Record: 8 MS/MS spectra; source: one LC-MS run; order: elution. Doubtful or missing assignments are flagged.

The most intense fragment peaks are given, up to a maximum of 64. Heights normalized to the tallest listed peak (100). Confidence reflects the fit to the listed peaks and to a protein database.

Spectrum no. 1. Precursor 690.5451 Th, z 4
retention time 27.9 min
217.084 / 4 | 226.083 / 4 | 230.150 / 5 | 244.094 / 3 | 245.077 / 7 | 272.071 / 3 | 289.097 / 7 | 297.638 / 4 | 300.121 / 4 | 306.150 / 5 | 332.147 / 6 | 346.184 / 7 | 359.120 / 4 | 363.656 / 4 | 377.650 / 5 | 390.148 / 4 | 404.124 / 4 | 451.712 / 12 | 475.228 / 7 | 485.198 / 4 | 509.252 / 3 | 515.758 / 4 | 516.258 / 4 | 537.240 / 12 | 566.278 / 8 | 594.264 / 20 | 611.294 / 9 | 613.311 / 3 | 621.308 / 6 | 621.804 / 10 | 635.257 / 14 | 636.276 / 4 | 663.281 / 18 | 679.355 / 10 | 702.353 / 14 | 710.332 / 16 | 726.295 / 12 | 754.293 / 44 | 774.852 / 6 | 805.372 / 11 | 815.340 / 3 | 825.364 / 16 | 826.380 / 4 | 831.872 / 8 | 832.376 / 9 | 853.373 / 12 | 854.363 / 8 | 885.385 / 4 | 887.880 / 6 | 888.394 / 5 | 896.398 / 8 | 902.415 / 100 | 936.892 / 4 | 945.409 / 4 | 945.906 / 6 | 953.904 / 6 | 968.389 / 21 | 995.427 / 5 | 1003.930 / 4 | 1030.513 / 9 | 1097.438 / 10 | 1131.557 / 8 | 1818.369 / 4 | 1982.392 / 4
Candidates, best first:
- RPD(-18.01)GEGC(+57.02)VDENEC(+57.02)QTKPGIC(+57.02)ENGR: 75%
- RPDGE(-18.01)GC(+57.02)VDENEC(+57.02)QTKPGIC(+57.02)ENGR: 10%
- something else: 15%
Peaks accounted for, taking the likeliest candidate:
- 217.084: int(DE-CO)
- 226.083: int(EN-H2O)
- 230.150: int(TK)
- 244.094: int(EN)
- 245.077: int(DE)
- 289.097: int(C(+57.02)Q)
- 297.638: b6++
- 346.184: y3
- 359.120: int(DEN)
- 377.650: b7++
- 390.148: int(C(+57.02)QT)
- 404.124: int(NEC(+57.02))
- 451.712: y8++
- 475.228: y4
- 515.758: y9++
- 516.258: y9++ isotope
- 537.240: b5
- 566.278: y10++
- 594.264: b6
- 621.308: y11-H2O++
- 621.804: y11-NH3++
- 635.257: y5
- 636.276: y16+++
- 710.332: y12++
- 754.293: b7
- 774.852: y13++
- 805.372: y7
- 825.364: a8
- 831.872: y14++
- 832.376: y14++ isotope
- 853.373: b8
- 885.385: y8-NH3
- 887.880: y15-NH3++
- 896.398: y15++
- 902.415: y8
- 953.904: y16++
- 968.389: b9
- 1030.513: y9
- 1097.438: b10
- 1131.557: y10

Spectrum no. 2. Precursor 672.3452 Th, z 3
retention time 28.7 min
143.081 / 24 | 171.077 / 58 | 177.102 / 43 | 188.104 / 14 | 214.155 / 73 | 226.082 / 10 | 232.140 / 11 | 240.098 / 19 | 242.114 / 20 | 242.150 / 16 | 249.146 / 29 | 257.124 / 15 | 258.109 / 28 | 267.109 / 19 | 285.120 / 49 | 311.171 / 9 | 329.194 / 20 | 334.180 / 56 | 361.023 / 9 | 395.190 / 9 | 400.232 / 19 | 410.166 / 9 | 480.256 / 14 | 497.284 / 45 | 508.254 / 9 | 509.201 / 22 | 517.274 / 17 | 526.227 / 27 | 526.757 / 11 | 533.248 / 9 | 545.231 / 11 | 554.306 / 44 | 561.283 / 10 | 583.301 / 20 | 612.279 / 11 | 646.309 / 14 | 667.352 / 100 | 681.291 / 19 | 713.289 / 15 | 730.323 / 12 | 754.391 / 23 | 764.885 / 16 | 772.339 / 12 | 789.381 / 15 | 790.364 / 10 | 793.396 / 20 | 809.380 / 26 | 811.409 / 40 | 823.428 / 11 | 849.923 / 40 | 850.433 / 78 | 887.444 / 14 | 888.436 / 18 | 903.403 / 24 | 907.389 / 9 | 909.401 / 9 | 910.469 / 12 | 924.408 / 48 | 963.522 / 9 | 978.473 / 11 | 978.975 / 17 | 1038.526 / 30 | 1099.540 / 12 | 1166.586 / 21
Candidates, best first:
- (+57.02)-ALEHKVDLKDYENQQK: 65%
- something else: 35%
Peaks accounted for:
- 214.155: a2
- 242.150: b2
- 480.256: a4
- 508.254: b4
- 517.274: y4
- 526.757: y8++
- 583.301: y9++
- 646.309: y5
- 754.391: y12++
- 809.380: y6
- 850.433: b7
- 887.444: y14++
- 907.389: y7-NH3
- 924.408: y7
- 963.522: b8

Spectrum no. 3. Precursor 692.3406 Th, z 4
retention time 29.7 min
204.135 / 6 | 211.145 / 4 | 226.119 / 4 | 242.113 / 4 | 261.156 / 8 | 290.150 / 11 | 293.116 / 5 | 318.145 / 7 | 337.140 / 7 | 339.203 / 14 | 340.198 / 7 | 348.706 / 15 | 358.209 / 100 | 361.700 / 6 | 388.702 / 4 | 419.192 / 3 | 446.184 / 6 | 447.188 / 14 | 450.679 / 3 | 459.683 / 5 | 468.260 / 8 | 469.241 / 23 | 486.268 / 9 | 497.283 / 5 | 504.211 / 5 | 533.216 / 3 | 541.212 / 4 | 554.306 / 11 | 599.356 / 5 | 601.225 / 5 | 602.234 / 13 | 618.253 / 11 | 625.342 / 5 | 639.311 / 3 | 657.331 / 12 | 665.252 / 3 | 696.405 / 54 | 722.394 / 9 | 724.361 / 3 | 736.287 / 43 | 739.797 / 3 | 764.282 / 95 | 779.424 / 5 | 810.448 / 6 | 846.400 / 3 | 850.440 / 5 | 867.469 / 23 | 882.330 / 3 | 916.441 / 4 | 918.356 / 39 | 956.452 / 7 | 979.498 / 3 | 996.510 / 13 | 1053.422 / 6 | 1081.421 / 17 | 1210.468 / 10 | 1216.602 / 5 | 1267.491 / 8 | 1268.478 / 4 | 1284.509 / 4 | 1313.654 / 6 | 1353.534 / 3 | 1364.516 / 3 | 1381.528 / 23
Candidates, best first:
- GAP(+15.99)GAVGAP(+15.99)GPAGANGDRGEAGPAGPAGPAGPR: 35%
- something else: 65%
Peaks accounted for:
- 242.113: b3
- 361.700: y8++
- 469.241: b6
- 497.283: y5
- 554.306: y6
- 625.342: y7
- 722.394: y8
- 779.424: y9
- 846.400: b20++
- 916.441: y21++

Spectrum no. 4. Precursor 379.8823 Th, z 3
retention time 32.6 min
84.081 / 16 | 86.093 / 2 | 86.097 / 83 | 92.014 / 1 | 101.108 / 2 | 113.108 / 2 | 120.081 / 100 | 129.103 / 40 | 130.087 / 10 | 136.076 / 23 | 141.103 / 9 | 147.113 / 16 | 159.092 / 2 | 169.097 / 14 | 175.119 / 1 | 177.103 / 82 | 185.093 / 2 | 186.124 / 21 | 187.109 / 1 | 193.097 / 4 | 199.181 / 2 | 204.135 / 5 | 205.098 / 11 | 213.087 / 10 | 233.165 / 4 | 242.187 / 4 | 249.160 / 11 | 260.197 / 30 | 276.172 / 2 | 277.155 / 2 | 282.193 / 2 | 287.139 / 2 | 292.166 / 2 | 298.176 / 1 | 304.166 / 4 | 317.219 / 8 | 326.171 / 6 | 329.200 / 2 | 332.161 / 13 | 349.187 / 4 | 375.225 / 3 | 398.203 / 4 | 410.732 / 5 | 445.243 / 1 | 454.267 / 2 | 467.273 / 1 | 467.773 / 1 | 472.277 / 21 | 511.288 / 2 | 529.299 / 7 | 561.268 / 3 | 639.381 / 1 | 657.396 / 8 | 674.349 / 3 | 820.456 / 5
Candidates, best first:
- GFIYK(+57.02)PDLK: 75%
- something else: 25%
Peaks accounted for:
- 84.081: imm. K-NH3
- 86.097: imm. L/I
- 101.108: imm. K
- 120.081: imm. F
- 129.103: y1-H2O
- 130.087: y1-NH3
- 136.076: imm. Y
- 147.113: y1
- 177.103: a2
- 185.093: int(PD-CO)
- 205.098: b2
- 213.087: int(PD)
- 242.187: y2-H2O
- 249.160: int(IY-CO)
- 260.197: y2
- 277.155: int(IY)
- 326.171: int(PDL)
- 329.200: y5++
- 349.187: int(YK(+57.02))
- 375.225: y3
- 398.203: int(K(+57.02)PD)
- 410.732: y6++
- 454.267: y4-H2O
- 467.273: y7++
- 467.773: y7++ isotope
- 472.277: y4
- 511.288: int(K(+57.02)PDL)
- 561.268: int(YK(+57.02)PD)
- 639.381: y5-H2O
- 657.396: y5
- 820.456: y6

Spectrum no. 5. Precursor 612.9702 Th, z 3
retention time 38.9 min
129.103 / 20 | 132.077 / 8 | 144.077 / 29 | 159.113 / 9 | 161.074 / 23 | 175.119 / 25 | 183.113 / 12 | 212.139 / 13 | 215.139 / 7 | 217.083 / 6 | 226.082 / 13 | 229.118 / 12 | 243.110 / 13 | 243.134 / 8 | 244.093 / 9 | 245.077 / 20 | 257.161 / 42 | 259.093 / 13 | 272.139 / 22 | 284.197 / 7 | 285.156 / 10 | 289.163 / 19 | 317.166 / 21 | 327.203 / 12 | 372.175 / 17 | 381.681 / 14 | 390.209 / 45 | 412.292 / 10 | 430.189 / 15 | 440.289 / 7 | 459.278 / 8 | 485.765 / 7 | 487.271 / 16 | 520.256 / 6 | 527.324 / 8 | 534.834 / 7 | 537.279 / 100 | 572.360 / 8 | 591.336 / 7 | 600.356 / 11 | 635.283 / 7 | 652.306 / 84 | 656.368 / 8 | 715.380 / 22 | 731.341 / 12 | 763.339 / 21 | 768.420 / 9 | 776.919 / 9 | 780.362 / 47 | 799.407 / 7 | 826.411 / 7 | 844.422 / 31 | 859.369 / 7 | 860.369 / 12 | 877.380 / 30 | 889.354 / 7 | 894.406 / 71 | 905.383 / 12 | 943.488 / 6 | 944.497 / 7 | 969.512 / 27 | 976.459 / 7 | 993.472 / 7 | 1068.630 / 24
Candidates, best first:
- (+57.02)-MKGLIDEVNQDFTNR: 65%
- M(+57.02)KGLIDEVNQDFTNR: 5%
- something else: 30%
Peaks accounted for, taking the likeliest candidate:
- 161.074: a1
- 175.119: y1
- 217.083: int(DE-CO)
- 229.118: int(ID)
- 243.110: int(NQ)
- 244.093: int(QD)
- 245.077: int(DE)
- 272.139: y2-NH3
- 284.197: int(GLI)
- 289.163: y2
- 317.166: b2
- 381.681: y6-H2O++
- 390.209: y3
- 412.292: int(KGLI)
- 459.278: a4
- 487.271: b4
- 520.256: y4-NH3
- 537.279: y4
- 572.360: a5
- 600.356: b5
- 635.283: y5-NH3
- 652.306: y5
- 715.380: b6
- 763.339: y6-NH3
- 780.362: y6
- 826.411: b7-H2O
- 844.422: b7
- 877.380: y7-NH3
- 894.406: y7
- 943.488: b8
- 944.497: b8 isotope
- 976.459: y8-NH3
- 993.472: y8

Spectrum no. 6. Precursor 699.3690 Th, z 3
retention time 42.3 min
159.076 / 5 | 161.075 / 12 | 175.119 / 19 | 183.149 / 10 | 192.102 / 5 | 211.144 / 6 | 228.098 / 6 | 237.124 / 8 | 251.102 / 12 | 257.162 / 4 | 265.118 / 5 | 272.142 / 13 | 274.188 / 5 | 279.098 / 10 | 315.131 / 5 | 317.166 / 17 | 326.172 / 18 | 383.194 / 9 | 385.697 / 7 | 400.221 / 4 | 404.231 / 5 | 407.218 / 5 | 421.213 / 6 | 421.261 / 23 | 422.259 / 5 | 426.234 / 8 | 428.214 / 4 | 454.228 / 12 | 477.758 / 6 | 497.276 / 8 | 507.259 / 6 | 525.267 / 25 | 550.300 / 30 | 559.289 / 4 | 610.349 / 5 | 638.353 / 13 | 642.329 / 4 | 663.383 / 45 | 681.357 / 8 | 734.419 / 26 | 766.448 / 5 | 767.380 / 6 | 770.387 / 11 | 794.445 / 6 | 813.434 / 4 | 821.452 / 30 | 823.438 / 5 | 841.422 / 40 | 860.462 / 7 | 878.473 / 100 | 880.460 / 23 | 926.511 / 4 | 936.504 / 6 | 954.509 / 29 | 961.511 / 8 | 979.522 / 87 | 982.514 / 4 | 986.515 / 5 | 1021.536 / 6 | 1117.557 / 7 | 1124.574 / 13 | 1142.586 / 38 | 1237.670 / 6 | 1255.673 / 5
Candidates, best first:
- (+57.02)-MKPLDGAALYTGSALEFVR: 50%
- M(+57.02)KPLDGAALYTGSALEFVR: 10%
- MK(+57.02)PLDGAALYTGSALEFVR: 10%
- something else: 30%
Peaks accounted for, taking the likeliest candidate:
- 159.076: int(TG)
- 161.075: a1
- 175.119: y1
- 183.149: int(PL-CO)
- 211.144: int(PL)
- 237.124: int(YT-CO)
- 257.162: y2-NH3
- 265.118: int(YT)
- 274.188: y2
- 315.131: int(DGAA)
- 317.166: b2
- 326.172: int(PLD)
- 383.194: int(PLDG)
- 385.697: b7++
- 404.231: y3-NH3
- 421.213: b8++
- 454.228: int(PLDGA)
- 477.758: b9++
- 525.267: int(PLDGAA)
- 550.300: y4
- 559.289: b10++
- 642.329: b5
- 663.383: y5
- 734.419: y6
- 770.387: b7
- 813.434: a8
- 821.452: y7
- 841.422: b8
- 860.462: y8-H2O
- 878.473: y8
- 926.511: a9
- 936.504: b9-H2O
- 954.509: b9
- 961.511: y9-H2O
- 979.522: y9
- 1124.574: y10-H2O
- 1142.586: y10
- 1237.670: y11-H2O
- 1255.673: y11

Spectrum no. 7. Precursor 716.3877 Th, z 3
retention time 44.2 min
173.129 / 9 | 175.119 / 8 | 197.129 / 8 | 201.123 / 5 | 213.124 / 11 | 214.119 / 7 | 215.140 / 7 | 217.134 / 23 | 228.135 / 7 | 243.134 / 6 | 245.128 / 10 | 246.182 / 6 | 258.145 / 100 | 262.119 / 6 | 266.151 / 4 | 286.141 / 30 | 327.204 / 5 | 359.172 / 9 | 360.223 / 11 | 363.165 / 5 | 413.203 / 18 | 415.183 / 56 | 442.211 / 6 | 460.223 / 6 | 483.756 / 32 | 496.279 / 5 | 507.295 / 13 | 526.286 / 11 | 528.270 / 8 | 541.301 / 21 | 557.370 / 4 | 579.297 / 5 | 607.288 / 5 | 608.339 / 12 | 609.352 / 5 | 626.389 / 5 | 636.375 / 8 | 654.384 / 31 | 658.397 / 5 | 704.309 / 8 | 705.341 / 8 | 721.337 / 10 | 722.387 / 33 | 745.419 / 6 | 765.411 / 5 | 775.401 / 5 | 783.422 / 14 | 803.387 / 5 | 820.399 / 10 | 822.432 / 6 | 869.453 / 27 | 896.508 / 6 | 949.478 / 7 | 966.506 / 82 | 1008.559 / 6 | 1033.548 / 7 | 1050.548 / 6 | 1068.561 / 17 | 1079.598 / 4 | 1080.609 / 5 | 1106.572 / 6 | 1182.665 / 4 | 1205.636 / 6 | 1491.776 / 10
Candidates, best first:
- (+57.02)-DIEIKPSVELPFNTFNVK: 75%
- something else: 25%
Peaks accounted for:
- 214.119: int(NV)
- 215.140: int(IE-CO)
- 217.134: int(PF-CO)
- 243.134: int(IE)
- 245.128: int(PF)
- 246.182: y2
- 258.145: a2
- 262.119: int(FN)
- 286.141: b2
- 359.172: int(PFN)
- 360.223: y3
- 363.165: int(FNT)
- 413.203: int(PSVE)
- 415.183: b3
- 460.223: int(PFNT)
- 483.756: y8++
- 507.295: y4
- 526.286: int(PSVEL)
- 528.270: b4
- 607.288: int(PFNTF)
- 608.339: y5
- 721.337: int(PFNTFN)
- 722.387: y6
- 822.432: b7-H2O
- 869.453: y7
- 949.478: y8-NH3
- 966.506: y8
- 1050.548: b9-H2O
- 1068.561: b9
- 1079.598: y9
- 1080.609: y9 isotope
- 1491.776: y13

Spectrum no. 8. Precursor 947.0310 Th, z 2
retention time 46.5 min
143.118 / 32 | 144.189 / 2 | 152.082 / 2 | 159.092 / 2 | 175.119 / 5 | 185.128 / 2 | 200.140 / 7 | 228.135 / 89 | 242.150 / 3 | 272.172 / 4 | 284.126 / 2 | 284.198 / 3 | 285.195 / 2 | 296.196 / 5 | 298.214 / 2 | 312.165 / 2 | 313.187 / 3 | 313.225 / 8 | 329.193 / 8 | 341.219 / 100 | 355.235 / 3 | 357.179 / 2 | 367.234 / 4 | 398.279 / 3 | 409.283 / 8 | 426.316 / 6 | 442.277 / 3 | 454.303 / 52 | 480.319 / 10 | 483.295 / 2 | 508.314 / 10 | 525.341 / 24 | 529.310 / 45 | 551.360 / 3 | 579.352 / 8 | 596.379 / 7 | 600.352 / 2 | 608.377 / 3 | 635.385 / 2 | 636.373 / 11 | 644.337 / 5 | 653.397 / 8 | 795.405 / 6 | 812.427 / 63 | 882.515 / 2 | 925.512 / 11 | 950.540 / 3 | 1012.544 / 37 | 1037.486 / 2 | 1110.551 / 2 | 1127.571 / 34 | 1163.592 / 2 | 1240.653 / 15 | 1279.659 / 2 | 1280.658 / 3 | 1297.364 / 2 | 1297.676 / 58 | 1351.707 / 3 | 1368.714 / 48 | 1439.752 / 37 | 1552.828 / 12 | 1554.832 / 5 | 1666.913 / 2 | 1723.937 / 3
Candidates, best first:
- (+57.02)-LGLLAAGLDSLPADSLGPR: 60%
- something else: 40%
Peaks accounted for:
- 143.118: a1
- 175.119: y1
- 185.128: int(LA)
- 200.140: a2
- 228.135: b2
- 242.150: int(AGL)
- 272.172: y2
- 284.126: int(PAD)
- 284.198: int(GLL)
- 298.214: int(LLA)
- 312.165: y3-NH3
- 313.187: int(LAAG)
- 313.225: a3
- 329.193: y3
- 341.219: b3
- 355.235: int(GLLA)
- 357.179: int(AGLD)
- 442.277: y4
- 454.303: b4
- 525.341: b5
- 529.310: y5
- 596.379: b6
- 635.385: b7-H2O
- 644.337: y6
- 653.397: b7
- 795.405: y8-NH3
- 812.427: y8
- 925.512: y9
- 950.540: b10-H2O
- 1012.544: y10
- 1110.551: y11-NH3
- 1127.571: y11
- 1240.653: y12
- 1279.659: y13-H2O
- 1280.658: y13-NH3
- 1297.676: y13
- 1368.714: y14
- 1439.752: y15
- 1552.828: y16

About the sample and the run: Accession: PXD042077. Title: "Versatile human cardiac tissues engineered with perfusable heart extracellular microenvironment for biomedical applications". The sample derives from Sus scrofa domesticus. Conditions of this sample: material: decellularized heart extracellular matrix hydrogel. The enzyme used for digestion was trypsin. The measurements used Q Exactive HF as the mass spectrometer and HCD for fragmentation.